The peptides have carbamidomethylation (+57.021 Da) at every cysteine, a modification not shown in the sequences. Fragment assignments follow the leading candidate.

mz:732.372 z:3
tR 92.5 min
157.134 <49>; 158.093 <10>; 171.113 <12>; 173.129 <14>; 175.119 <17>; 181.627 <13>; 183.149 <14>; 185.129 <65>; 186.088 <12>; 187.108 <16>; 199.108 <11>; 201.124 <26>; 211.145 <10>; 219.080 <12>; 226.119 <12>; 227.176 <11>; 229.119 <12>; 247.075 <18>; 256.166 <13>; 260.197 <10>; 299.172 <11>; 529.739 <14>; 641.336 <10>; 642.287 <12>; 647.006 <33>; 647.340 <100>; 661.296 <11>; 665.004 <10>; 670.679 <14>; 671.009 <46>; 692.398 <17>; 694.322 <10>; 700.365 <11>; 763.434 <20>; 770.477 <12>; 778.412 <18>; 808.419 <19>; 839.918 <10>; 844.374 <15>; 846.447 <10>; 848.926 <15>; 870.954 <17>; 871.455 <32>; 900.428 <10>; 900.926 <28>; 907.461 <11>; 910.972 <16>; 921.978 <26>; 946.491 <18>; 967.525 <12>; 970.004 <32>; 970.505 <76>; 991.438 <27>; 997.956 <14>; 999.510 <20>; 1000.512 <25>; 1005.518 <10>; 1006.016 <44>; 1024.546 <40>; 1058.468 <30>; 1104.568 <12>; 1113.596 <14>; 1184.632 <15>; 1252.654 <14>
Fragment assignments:
260.197: y2
529.739: b10^2
692.398: y6
763.434: y7
844.374: b8
967.525: y9
1024.546: y10
1058.468: b10
1252.654: y12
Peptide candidates:
- ATSRPGCNVDLGGFAGLFDLK	fairly confident, 90%
Elemental formula: C96H151N27O30S; Order not shown by the fragments: A1-N8, G13-F14, G16-D19, L20-K21

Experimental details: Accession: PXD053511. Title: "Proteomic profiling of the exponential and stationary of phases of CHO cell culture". In terms of species, the sample is from Cricetulus griseus. Recorded for this sample: strain: CHO-K1GS (non-antibody producing); material: cell pellet; medium: CD FortiCHO with 4 mM L-glutamine; treatment: cycloheximide before harvest; dose: 100 µg/ml for 5 min; time: 96 h (exponential phase). The digestion used trypsin. Precursors were fragmented using HCD; instrument: Orbitrap Eclipse.